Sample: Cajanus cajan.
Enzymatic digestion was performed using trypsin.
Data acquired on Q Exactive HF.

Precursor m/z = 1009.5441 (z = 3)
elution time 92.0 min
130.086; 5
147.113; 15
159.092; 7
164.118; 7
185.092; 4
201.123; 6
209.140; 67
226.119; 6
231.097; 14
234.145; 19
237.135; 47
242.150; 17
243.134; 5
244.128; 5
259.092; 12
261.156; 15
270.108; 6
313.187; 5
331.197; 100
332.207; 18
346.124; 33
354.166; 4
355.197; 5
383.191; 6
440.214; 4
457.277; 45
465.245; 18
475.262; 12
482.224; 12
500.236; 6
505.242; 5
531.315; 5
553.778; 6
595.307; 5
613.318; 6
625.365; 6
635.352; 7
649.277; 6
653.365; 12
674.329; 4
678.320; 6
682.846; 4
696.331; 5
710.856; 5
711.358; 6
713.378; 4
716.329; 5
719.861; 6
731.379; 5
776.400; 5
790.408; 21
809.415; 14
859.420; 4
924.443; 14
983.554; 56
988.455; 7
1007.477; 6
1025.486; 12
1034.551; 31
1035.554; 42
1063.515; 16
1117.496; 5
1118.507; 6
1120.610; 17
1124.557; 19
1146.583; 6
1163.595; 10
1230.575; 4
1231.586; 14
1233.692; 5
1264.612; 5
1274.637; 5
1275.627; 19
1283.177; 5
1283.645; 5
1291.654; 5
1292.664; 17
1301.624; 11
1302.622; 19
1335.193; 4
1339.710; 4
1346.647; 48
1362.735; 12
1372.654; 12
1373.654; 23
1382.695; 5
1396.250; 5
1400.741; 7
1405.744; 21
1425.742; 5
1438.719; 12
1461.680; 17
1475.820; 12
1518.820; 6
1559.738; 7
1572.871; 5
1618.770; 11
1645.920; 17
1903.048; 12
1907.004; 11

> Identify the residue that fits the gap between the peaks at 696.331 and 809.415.
A difference of 113.084 is observed; it matches leucine or isoleucine (L/I), residue mass 113.084.

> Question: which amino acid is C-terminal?
Lysine, K.

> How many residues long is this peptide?
It contains 30 residues.

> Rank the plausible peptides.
{"HVLDSGSIDTVGTVGILELHPGAINSIPSK": 0.99}

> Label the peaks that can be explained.
y(1)-NH3 (130.086); y(1) (147.113); int PS (185.092); int SI (201.123); a(2) (209.140); int PGA (226.119); y(2) (234.145); b(2) (237.135); int GAI (242.150); int LE (243.134); y(3)-H2O (313.187); y(3) (331.197); b(3)-H2O (332.207); b(4) (465.245); y(5) (531.315); b(11)-H2O²⁺ (553.778); b(7)-H2O (678.320); b(7) (696.331); b(15)-H2O²⁺ (710.856); b(15)-H2O²⁺ isotope (711.358); b(15)²⁺ (719.861); b(16)²⁺ (776.400); b(8) (809.415); b(9) (924.443); y(10) (983.554); b(10)-H2O (1007.477); b(10) (1025.486); y(11) (1120.610); b(11) (1124.557); y(12) (1233.692); b(13)-H2O (1264.612); b(26)-H2O²⁺ (1283.177); b(27)-H2O²⁺ (1339.710); y(13) (1362.735); b(15) (1438.719); y(14) (1475.820); y(16) (1645.920); y(19) (1903.048); b(19) (1907.004)

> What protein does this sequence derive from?
Ureidoglycolate hydrolase (KK1_011704, A0A151TEL0), residues 328 to 357.

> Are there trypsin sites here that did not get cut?
Count: 0.

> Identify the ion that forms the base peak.
m/z 331.197 represents y(3), namely the last 3 residues (PSK), charge 1+.

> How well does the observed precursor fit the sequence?
Calculated m/z: 1009.5434; error: +0.7 ppm.